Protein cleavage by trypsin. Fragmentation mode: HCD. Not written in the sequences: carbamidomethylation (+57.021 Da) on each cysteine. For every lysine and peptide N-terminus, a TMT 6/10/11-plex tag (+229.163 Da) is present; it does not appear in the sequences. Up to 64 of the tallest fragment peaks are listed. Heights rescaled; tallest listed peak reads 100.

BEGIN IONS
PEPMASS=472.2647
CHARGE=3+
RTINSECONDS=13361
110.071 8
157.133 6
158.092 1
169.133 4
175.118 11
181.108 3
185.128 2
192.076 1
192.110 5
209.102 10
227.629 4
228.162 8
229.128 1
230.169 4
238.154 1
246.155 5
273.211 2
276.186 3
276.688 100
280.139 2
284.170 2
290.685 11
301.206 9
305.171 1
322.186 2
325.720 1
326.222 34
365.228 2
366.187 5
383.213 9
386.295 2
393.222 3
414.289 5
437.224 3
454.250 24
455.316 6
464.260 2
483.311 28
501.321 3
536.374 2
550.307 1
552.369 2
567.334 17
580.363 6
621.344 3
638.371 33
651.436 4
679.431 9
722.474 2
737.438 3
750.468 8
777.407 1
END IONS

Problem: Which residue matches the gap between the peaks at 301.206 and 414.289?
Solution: Gap of 113.083 observed, consistent with residue mass 113.084 for leucine or isoleucine (L/I).

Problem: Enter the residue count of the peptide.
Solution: 11 amino acid residues.

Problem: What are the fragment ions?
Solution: 175.118 is y1 | 246.155 is y2 | 383.213 is y3 | 192.110 is y3 2+ | 454.250 is y4 | 227.629 is y4 2+ | 567.334 is y5 | 284.170 is y5 2+ | 638.371 is y6 | 737.438 is y7 | 301.206 is b1 | 414.289 is b2 | 777.407 is b5 | 158.092 is y1-NH3 | 229.128 is y2-NH3 | 366.187 is y3-NH3 | 437.224 is y4-NH3 | 550.307 is y5-NH3 | 621.344 is y6-NH3 | 483.311 is b3-H3PO4 | 580.363 is b4-H3PO4 | 679.431 is b5-H3PO4 | 750.468 is b6-H3PO4 | 273.211 is a1 | 386.295 is a2 | 157.133 is int(AI-CO) | 181.108 is int(AH-CO) | 185.128 is int(AI) | 209.102 is int(AH) | 280.139 is int(AHA) | 322.186 is int(IAH) | 393.222 is int(AIAH) | 110.071 is imm. H | 230.169 is whole tag

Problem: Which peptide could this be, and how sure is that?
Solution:
1. ALS[+79.9663]PVAIAHAR, probability 0.99

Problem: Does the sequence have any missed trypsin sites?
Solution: The peptide contains none.